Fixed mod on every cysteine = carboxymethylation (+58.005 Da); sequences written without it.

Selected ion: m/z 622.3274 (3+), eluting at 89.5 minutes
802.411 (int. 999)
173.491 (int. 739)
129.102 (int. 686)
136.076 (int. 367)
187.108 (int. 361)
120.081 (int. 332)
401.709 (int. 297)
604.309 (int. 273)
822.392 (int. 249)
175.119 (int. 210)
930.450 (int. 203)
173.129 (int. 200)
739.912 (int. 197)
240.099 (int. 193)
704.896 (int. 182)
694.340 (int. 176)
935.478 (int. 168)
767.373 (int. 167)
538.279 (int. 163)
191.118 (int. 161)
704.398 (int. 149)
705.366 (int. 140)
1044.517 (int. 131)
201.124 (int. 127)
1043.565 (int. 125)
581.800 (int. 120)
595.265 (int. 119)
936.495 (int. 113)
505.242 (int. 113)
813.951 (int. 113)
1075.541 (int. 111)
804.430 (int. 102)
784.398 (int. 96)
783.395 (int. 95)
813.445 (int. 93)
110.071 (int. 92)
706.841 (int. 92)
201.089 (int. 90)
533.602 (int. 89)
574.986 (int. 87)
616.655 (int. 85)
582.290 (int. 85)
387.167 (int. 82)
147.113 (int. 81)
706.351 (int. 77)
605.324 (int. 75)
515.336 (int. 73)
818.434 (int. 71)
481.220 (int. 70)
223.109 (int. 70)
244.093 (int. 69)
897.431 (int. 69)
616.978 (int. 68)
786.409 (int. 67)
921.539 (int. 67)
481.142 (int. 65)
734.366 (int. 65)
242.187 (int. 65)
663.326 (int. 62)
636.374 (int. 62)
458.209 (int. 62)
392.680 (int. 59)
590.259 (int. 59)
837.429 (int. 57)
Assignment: (fo)-NPFAHVQLKPTVTNDR
Est. probability: 0.85
Runners-up: none
Modified residues: formylation on the N-terminus | Chemical formula: C82H129N25O25 | Monoisotopic mass: 1863.9591 Da | Precursor mass error: +0.7 ppm | Share of listed intensity explained: 50% | Bond coverage: 13 of 15 | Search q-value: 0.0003 | Source protein: BAR/IMD domain-containing adapter protein 2 (BAIAP2, Q9UQB8) | Residues: 513-528 | Residues the ladder does not order: T13-D15
What each peak is: 802.411 y7; 120.081 Imm-F; 401.709 y7²⁺; 604.309 y5; 822.392 b7; 175.119 y1; 173.129 internal TV-CO; 739.912 y13²⁺; 240.099 b2; 704.896 y12²⁺ isotope; 694.340 b6; 935.478 b8; 704.398 y12²⁺; 705.366 y6; 201.124 internal TV; 595.265 b5; 505.242 y4; 813.951 y14²⁺ isotope; 804.430 y14-H2O²⁺; 784.398 y7-H2O; 813.445 y14²⁺; 110.071 Imm-H; 574.986 y15³⁺; 616.655 precursor-NH3³⁺; 387.167 b3; 242.187 internal LK; 458.209 b4; 837.429 b15-NH3²⁺

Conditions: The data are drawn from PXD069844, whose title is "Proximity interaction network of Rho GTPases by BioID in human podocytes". The sample originates from Homo sapiens. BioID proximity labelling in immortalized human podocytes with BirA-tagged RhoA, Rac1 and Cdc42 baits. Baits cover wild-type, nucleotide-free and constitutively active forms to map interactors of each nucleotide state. Conditions of this sample: material: immortalized podocytes, streptavidin pulldown; treatment: BioID bait Rac1; genotype: nucleotide-free mutant. Enzyme used for proteolysis: trypsin. These spectra were measured on Orbitrap Fusion.